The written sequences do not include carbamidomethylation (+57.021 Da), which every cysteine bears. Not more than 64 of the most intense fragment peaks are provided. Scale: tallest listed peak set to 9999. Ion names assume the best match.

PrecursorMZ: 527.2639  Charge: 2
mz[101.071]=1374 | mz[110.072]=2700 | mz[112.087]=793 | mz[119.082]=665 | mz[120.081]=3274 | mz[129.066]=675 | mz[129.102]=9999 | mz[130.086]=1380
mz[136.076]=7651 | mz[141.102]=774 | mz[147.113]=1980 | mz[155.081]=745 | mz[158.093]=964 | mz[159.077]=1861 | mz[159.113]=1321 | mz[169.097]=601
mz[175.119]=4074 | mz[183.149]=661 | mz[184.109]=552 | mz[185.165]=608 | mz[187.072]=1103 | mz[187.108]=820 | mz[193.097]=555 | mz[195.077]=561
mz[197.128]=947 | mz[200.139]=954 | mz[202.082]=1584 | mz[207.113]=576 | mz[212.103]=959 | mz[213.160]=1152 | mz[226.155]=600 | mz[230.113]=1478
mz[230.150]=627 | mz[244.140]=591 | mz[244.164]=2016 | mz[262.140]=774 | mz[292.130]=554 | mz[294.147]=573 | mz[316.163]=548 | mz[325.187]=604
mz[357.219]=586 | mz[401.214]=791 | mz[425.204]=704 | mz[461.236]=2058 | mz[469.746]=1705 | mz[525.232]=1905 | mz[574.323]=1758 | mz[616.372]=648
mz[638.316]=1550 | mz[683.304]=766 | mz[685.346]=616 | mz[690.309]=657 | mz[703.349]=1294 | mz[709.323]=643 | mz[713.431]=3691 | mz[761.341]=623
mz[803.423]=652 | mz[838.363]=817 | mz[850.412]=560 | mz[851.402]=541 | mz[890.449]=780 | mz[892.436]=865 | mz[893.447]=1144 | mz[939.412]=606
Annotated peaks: 147.113: y1, 294.147: y2, 525.232: y5, 638.316: y6, 187.108: b2, 129.102: y1-H2O, 130.086: y1-NH3, 230.150: y2-CH4SO, 461.236: y5-CH4SO, 803.423: y8-CH4SO, 890.449: y9-CH4SO, 169.097: b2-H2O, 159.113: a2, 101.071: imm(Q)
Possible identities:
#1 VSTQLGSSM(ox)K | 0.90
Molecular formula: C42H76N12O17S | Calculated mass: 1052.5172 Da | Error: -3.8 ppm | Cleavages seen: 5 of 9 | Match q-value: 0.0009 | From protein: Multifunctional protein pyr-3 (pyr-3, Q7S8A6) | Location: 797-806

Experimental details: Species: Neurospora crassa. Digestion enzyme: trypsin. The mass spectrometer was Q Exactive.